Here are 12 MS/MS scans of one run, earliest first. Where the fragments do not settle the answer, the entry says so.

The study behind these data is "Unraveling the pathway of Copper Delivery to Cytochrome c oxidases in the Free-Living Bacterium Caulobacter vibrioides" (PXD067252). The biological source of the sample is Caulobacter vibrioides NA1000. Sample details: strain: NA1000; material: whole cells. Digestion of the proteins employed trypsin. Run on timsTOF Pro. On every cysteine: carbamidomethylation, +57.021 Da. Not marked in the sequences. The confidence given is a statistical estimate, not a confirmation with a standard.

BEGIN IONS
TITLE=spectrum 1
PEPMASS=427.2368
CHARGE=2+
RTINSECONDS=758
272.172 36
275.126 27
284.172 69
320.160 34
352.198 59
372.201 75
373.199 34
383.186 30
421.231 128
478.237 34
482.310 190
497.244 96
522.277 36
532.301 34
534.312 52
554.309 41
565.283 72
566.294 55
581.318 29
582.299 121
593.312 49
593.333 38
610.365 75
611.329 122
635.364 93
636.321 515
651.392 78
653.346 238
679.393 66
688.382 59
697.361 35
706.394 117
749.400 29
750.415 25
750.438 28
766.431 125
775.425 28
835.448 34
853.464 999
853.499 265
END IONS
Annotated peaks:
284.17	y2
421.23	y3
534.31	y4
635.36	y5
706.39	y6
320.16	b3
688.38	y6-H2O
853.46	precursor
Potential peptides:
  FATLHHK | fairly confident
Share of listed intensity explained: 36%
Likely co-fragmented peptide: SRQPPIR [z=2] - b3 372.20, y4 482.31, y5 610.37, b6 679.39

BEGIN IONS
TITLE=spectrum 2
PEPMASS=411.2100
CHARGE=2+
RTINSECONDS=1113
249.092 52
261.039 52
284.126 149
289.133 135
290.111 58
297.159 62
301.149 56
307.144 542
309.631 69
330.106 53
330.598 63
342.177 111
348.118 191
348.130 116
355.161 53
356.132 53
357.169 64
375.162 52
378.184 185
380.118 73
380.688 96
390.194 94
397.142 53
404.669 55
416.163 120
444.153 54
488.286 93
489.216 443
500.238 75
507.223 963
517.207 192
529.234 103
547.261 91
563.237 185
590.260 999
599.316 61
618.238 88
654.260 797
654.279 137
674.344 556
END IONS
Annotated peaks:
488.29	y5
674.34	y7
599.32	y6-H2O
Potential peptides:
  FGEGGNLK | fairly confident
Share of listed intensity explained: 10%

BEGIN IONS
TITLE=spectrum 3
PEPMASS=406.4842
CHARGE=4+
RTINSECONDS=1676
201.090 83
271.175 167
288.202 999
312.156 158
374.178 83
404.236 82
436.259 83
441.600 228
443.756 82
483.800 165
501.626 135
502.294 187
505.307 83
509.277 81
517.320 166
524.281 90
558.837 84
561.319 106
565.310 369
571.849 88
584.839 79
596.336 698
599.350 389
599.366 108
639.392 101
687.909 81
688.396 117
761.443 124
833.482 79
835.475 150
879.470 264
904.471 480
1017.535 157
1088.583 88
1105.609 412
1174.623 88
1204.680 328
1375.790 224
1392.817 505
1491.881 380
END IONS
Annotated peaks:
288.20	y2
502.29	y4
599.35	y5
1392.82	y12
1491.88	y13
561.32	b10 2+
271.18	y2-NH3
835.48	y7-NH3
596.34	y10-NH3 2+
1375.79	y12-NH3
687.91	y12-H2O 2+
688.40	y12-NH3 2+
312.16	int(PVD)
565.31	int(PRPVD)
Potential peptides:
  MVAIAERPRPVDIR | fairly confident
Share of listed intensity explained: 54%

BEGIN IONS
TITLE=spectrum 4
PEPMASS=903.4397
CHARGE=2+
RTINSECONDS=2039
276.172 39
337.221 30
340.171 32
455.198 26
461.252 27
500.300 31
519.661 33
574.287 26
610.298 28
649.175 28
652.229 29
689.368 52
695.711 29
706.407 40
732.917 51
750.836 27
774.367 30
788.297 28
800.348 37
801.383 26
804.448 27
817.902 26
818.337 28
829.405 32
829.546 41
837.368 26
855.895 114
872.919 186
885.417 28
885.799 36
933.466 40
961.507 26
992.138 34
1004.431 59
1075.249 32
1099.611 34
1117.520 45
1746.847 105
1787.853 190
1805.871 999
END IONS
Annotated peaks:
818.34	y6
1004.43	y7
1117.52	y8
276.17	b2
461.25	b4
689.37	b6
800.35	y6-H2O
1805.87	precursor
Potential peptides:
  FKNADLIWCQEEPR | fairly confident
Share of listed intensity explained: 47%

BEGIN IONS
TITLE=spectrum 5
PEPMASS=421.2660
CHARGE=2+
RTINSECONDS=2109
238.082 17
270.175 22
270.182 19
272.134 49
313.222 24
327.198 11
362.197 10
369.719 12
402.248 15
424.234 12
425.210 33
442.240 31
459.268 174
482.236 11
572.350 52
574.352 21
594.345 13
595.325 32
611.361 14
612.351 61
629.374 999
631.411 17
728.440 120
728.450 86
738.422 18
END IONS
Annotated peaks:
402.25	y3
629.37	y6
728.44	y7
612.35	y6-NH3
Potential peptides:
  LVVGANIR | leaning
  LVGVANIR | doubtful
  LVVAGNIR | doubtful

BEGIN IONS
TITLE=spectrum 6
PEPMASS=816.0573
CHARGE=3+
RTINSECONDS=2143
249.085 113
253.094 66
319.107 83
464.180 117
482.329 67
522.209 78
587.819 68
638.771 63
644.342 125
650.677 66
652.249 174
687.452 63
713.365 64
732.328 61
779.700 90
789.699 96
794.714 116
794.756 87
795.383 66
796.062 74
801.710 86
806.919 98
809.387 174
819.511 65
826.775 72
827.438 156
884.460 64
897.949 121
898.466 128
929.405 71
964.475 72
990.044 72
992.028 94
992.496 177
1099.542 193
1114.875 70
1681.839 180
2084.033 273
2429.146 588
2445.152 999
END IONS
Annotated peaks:
687.45	y6
644.34	y11 2+
1681.84	y15
2084.03	y19
1099.54	y20 2+
464.18	b4
652.25	b6
Potential peptides:
  M(+15.99)TNTGMLAGEHDPQEMIASLKR | fairly confident
Share of listed intensity explained: 20%

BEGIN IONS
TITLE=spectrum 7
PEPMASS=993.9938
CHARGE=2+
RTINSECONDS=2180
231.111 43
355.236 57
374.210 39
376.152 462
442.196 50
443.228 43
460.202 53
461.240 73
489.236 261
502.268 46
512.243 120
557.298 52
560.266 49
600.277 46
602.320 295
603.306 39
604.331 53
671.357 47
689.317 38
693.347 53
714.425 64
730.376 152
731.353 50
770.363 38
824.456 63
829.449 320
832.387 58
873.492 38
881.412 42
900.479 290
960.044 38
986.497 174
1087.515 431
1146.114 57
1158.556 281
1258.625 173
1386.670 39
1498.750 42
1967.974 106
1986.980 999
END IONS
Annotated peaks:
731.35	y6
832.39	y7
1087.52	y10
1158.56	y11
693.35	y13 2+
1498.75	y14
376.15	b3
489.24	b4
602.32	b5
730.38	b6
829.45	b7
900.48	b8
600.28	y5-NH3
461.24	a4
355.24	int(LIQ)
374.21	int(PYL)
714.43	int(PYLIQV)
Potential peptides:
  DPYLIQVAPSATNNNDVR | fairly confident
Share of listed intensity explained: 55%

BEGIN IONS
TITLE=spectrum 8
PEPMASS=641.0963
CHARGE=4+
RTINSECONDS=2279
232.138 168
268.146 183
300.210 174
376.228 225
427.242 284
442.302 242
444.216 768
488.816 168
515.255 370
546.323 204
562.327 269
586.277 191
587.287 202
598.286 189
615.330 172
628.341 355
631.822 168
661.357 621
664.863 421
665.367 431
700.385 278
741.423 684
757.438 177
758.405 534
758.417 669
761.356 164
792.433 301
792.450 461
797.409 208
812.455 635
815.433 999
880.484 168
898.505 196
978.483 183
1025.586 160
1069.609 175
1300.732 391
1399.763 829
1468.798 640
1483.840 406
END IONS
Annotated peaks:
546.32	y6
661.36	y7
758.41	y8
815.43	y9
978.48	y10
586.28	b6
615.33	b12 2+
664.86	b13 2+
1399.76	b14
700.39	b14 2+
792.45	b16 2+
797.41	y9-H2O
1468.80	y16-H2O
665.37	b13 2+ 13C
Potential peptides:
  LGDKGDKLFTGPVAIAYGPDAVSAAK | fairly confident
Share of listed intensity explained: 44%

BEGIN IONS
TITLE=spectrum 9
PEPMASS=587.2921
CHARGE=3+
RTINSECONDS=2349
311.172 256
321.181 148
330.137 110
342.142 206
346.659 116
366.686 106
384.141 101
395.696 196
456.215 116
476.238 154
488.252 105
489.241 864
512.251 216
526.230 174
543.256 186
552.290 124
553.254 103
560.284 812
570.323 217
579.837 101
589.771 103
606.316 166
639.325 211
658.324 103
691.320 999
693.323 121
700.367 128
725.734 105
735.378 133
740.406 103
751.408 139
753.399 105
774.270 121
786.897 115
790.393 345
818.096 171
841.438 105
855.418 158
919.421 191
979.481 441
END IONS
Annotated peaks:
489.24	y4
560.28	y5
691.32	y6
790.39	y7
395.70	y7 2+
919.42	y8
552.29	y10 2+
841.44	b9
543.26	y5-NH3
553.25	b6-NH3
Potential peptides:
  AEQAGLSIAEVMAANER | fairly confident
Share of listed intensity explained: 46%

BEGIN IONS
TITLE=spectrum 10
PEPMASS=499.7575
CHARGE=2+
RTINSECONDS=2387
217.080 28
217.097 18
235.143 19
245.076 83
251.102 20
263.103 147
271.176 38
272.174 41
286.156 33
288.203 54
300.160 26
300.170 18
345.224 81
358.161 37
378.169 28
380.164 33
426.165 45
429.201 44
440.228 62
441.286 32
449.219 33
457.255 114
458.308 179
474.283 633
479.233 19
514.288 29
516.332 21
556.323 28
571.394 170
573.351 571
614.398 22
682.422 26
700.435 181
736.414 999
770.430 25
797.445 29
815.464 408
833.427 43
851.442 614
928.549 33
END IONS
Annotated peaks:
288.20	y2
474.28	y3
573.35	y4
736.41	y5
851.44	y6
263.10	b2
426.17	b3
271.18	y2-NH3
457.26	y3-NH3
556.32	y4-NH3
833.43	y6-H2O
272.17	int(WL-CO)
286.16	int(VW)
300.17	int(WL)
378.17	int(DYV)
449.22	int(YVW)
Potential peptides:
  FDYVWLR | confident
Share of listed intensity explained: 68%
Likely co-fragmented peptide: ALDEILGLR [z=2] - y3 345.22, b4 429.20, y4 458.31, y5 571.39, y6 700.44, y7 815.46, y8 928.55

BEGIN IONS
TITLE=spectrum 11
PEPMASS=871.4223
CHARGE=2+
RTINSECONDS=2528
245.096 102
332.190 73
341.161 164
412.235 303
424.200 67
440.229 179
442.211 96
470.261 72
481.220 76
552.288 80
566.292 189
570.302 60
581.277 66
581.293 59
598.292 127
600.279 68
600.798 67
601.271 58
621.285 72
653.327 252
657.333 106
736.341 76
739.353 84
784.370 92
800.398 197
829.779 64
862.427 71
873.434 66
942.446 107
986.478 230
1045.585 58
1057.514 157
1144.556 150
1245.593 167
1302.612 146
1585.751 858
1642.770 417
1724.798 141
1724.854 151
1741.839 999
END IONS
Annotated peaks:
332.19	y3
566.29	y5
653.33	y6
800.40	y7
986.48	y8
1057.51	y9
1144.56	y10
1245.59	y11
1302.61	y12
1585.75	y14
1642.77	y15
440.23	b4
598.29	b6
942.45	b9
736.34	y13-NH3 2+
784.37	y14-H2O 2+
412.24	a4
570.30	a6
862.43	precursor-H2O 2+
1741.84	precursor
341.16	int(GPW)
442.21	int(PWGT)
600.28	int(PWGTSA)
Potential peptides:
  VGPWGTSAWFSYANAK | confident
Share of listed intensity explained: 79%

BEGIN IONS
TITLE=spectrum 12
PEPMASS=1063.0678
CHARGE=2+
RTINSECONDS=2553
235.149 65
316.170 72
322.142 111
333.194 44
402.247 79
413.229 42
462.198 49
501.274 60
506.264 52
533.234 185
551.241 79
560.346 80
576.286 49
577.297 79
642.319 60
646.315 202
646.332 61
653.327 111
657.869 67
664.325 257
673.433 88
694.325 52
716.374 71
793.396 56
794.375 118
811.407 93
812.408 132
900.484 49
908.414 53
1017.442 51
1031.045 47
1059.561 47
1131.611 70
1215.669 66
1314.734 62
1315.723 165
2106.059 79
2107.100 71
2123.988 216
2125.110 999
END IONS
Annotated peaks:
560.35	y6
673.43	y7
1314.73	y14
657.87	y14 2+
322.14	b3
551.24	b6
664.33	b7
811.41	b8
462.20	b5-H2O
533.23	b6-H2O
646.32	b7-H2O
793.40	b8-H2O
Potential peptides:
  SAYASALFPVGESATIGVAVSK | fairly confident
Share of listed intensity explained: 30%